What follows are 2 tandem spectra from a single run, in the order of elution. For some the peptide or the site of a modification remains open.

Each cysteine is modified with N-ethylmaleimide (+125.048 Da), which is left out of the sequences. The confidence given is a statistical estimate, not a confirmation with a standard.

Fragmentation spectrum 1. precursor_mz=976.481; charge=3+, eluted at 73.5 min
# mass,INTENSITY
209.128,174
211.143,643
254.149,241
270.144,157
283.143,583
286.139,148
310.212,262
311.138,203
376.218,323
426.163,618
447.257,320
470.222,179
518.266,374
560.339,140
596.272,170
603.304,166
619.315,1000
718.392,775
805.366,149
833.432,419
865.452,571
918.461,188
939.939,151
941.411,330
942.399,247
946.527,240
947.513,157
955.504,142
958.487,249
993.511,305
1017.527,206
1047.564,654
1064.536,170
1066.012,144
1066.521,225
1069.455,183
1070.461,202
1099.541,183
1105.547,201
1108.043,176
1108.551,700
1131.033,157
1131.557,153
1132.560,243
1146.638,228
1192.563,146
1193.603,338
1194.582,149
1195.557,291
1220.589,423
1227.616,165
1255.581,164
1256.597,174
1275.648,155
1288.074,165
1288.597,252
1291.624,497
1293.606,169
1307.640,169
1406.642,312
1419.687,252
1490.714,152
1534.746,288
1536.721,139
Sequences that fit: none found

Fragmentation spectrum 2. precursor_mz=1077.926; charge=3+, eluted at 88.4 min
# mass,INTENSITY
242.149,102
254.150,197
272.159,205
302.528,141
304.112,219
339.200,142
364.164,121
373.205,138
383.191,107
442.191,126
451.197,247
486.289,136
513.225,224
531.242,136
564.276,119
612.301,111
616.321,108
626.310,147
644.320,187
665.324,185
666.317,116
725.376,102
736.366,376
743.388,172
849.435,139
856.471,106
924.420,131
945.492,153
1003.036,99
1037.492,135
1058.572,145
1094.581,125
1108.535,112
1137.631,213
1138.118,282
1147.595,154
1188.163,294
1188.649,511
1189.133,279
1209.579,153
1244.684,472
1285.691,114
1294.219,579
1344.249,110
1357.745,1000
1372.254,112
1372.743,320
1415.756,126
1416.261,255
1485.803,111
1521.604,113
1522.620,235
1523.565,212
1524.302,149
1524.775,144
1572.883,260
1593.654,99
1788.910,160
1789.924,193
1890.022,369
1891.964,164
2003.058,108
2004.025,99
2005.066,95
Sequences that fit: unknown

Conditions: The analysed material came from Rattus norvegicus. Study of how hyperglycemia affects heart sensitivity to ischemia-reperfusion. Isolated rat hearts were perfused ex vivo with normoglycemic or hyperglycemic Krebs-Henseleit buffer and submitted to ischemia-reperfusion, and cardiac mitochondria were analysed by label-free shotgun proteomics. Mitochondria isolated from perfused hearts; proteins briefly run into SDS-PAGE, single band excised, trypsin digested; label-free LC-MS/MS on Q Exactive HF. Experimental condition: material: cardiac mitochondria; treatment: ex vivo ischemia-reperfusion; medium: hyperglycemic Krebs-Henseleit buffer. The sample was digested using trypsin. Measurements were performed with Q Exactive HF as the instrument.